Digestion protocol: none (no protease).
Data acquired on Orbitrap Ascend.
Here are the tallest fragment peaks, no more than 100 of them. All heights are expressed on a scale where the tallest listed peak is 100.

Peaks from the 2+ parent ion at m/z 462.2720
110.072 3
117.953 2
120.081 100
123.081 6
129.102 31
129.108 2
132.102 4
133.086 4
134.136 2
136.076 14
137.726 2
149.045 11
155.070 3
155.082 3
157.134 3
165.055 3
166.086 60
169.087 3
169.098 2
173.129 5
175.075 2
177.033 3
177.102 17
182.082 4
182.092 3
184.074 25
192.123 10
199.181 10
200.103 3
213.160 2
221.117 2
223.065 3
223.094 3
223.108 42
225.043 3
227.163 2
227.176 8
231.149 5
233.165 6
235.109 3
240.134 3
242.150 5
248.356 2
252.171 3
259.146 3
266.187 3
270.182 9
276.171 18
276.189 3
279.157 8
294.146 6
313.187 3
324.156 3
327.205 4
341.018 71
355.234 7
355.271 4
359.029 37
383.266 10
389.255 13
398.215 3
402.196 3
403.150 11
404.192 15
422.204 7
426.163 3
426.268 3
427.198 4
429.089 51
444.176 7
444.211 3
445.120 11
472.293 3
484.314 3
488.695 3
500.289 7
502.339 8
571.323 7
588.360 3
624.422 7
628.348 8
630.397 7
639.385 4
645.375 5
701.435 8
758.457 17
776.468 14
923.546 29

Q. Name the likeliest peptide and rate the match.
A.
1. FKILQAGF (very strong)

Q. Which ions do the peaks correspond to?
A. y1 166.09 | y2 223.11 | y3 294.15 | y4 422.20 | y7 776.47 | b2 276.17 | b3 389.26 | b4 502.34 | b5 630.40 | b6 701.44 | b7 758.46 | y4-H2O 404.19 | b2-NH3 259.15 | int(LQA) 313.19 | int(ILQ) 355.23 | int(KIL) 355.27 | int(ILQA) 426.27 | immonium F 120.08

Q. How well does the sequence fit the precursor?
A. The mass error is +2.0 ppm, as the calculated m/z is 462.2711.